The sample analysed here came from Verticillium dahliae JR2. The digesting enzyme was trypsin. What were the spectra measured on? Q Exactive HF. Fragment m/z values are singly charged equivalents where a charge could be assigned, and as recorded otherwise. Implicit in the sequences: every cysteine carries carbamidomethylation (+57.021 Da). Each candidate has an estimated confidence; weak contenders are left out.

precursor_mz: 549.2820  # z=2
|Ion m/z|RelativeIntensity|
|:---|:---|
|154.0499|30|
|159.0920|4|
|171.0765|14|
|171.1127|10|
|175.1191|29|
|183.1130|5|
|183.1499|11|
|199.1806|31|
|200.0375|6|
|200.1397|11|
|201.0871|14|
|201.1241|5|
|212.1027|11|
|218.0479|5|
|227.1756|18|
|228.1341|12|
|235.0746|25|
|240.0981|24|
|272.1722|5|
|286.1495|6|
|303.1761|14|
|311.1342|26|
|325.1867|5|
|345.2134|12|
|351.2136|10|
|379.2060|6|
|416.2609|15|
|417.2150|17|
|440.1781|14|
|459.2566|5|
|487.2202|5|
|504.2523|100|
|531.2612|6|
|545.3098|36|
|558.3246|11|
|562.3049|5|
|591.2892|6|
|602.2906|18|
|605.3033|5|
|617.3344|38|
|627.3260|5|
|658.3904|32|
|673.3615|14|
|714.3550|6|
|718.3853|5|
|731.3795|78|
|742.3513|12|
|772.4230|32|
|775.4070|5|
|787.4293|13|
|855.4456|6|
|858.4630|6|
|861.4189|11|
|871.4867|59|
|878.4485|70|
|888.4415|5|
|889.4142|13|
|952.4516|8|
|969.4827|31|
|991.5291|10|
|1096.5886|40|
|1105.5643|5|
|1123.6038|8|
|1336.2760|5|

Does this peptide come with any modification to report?
Yes, as follows: cyclisation to pyroglutamate on the N-terminus.

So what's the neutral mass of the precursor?
1096.549 Da = 2 × (m/z − 1.00728).

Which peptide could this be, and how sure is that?
[-17.0265]-QQAEIELQR
Reliability: very high
Alternative assignments: none close

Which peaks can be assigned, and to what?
{"175.1191": "y(1)", "212.1027": "a(2)", "240.0981": "b(2)", "286.1495": "y(2)-17", "303.1761": "y(2)", "311.1342": "b(3)", "416.2609": "y(3)", "440.1781": "b(4)", "545.3098": "y(4)", "658.3904": "y(5)", "787.4293": "y(6)", "858.4630": "y(7)"}

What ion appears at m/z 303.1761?
That's y(2) at m/z 303.1761, in other words the last 2 residues (QR), charge 1+.